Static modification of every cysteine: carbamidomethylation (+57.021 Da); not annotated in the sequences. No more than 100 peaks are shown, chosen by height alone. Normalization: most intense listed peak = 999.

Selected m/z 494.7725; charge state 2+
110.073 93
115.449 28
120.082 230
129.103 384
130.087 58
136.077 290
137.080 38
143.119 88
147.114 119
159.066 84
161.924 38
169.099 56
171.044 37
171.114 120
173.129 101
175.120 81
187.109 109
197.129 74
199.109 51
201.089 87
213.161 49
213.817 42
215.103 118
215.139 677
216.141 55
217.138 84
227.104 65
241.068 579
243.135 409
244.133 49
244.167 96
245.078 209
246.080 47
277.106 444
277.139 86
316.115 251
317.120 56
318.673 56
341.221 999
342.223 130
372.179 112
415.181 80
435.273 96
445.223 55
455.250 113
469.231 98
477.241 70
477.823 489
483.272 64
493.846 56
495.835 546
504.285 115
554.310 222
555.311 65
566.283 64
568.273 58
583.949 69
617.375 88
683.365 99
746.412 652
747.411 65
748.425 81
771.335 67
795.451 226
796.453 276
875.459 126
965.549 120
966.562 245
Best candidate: LEEIYPPK [0.99]
Mods: none | Mass error: +2.8 ppm | Protein match: G1/S-specific cyclin-E1 (CCNE1, P24864) | Position in protein: 202-209 | Taxon: Homo sapiens | Measured neutral mass: 987.530 Da
Assigned peaks: 129.103 y1-H2O, 130.087 y1-NH3, 136.077 imm. Y, 137.080 imm. Y isotope, 147.114 y1, 215.139 a2, 216.141 a2 isotope, 243.135 b2, 244.133 y4-NH3 2+, 244.167 y2, 341.221 y3, 342.223 y3 isotope, 372.179 b3, 504.285 y4, 617.375 y5, 746.412 y6, 747.411 y6 isotope, 875.459 y7

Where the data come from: The sample material stems from Homo sapiens. Peptides were generated by digestion with trypsin. Spectra were acquired by HCD fragmentation.